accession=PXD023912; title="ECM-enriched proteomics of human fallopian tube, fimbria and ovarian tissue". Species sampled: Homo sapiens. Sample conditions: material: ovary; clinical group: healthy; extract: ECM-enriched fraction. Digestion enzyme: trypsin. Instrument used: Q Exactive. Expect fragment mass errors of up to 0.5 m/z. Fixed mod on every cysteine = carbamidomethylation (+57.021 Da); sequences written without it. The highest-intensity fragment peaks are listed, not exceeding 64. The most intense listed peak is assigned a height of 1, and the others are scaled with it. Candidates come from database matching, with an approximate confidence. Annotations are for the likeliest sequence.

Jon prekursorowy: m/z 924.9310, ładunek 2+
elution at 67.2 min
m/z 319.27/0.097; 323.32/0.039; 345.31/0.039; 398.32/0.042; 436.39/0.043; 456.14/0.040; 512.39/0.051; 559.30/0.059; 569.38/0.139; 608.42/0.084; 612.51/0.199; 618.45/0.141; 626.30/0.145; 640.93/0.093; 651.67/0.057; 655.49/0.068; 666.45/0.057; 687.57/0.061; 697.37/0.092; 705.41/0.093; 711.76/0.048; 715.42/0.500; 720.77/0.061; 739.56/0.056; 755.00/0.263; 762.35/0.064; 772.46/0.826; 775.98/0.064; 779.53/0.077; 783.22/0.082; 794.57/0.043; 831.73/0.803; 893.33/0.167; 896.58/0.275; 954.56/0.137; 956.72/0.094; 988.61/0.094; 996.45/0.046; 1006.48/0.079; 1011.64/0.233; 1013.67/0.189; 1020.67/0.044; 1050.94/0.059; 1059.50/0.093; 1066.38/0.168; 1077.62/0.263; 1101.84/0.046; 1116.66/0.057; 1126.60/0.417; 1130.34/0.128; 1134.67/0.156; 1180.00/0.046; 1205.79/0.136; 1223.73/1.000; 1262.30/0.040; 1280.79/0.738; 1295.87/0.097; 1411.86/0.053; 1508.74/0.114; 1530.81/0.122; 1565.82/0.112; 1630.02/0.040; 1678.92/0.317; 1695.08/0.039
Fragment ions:
ion	m/z
y3+ +SGR	319.27
y6+ +P(+15.99)GE	618.45
y7+ +P	715.42
y8+ +G	772.46
y10+ +LA	956.72
y11+ +G	1013.67
y12+ +P(+15.99)	1126.60
y13+ +P	1223.73
y13++	612.51
y14+ +G	1280.79
y14++	640.93
y15+ +M	1411.86
y16+ +P	1508.74
y16++	755.00
y17+ +G	1565.82
y18+ +P(+15.99)	1678.92
y19++ +P(+15.99)	896.58
b6+	569.38
b7+ +G	626.30
b11+	1006.48
b12+ +A	1077.62
b13+ +G	1134.67
b17+	1530.81
y13-H2O+	1205.79
b4-H2O+	323.32
b7-H2O+	608.42
b8-H2O+	705.41
b11-H2O+	988.61
b13-H2O+	1116.66
y7-H2O+ or y15-H2O++	697.37
Putative peptide: GP(+15.99)P(+15.99)GPMGPP(+15.99)GLAGPP(+15.99)GESGR
Estimated probability: 0.75
Precursor neutral mass: 1847.847 Da